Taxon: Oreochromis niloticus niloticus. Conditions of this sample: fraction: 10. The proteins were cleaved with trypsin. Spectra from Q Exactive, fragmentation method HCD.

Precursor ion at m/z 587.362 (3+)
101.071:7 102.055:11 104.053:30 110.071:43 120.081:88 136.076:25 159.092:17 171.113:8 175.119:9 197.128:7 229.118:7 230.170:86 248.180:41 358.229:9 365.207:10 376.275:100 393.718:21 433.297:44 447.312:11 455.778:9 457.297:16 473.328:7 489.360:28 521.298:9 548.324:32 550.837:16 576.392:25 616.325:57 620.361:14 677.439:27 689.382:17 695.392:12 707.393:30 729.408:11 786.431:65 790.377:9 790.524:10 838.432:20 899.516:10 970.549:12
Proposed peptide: [+229.1629]-GGGTNIGLALTSIK[+229.1629]
Certainty: almost certain
PTMs: a TMT 6/10/11-plex tag on the N-terminus and a TMT 6/10/11-plex tag on K14
Share of listed intensity explained: 43%
Bond coverage: 9 of 13
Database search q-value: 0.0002
Protein: Collagen type VI alpha 6 chain (COL6A6, I3J105)
Protein positions: 1334-1347
Species: Oreochromis niloticus
Neutral mass: 1759.064 Da
Residues whose order the peaks leave open: G1-N5
Marked peaks:
cleaved tag: 230.17
y1: 376.28
y2: 489.36
y3: 576.39
b5: 616.33
y4: 677.44
b6: 729.41
b7: 786.43
y5: 790.52
b8: 899.52
b9: 970.55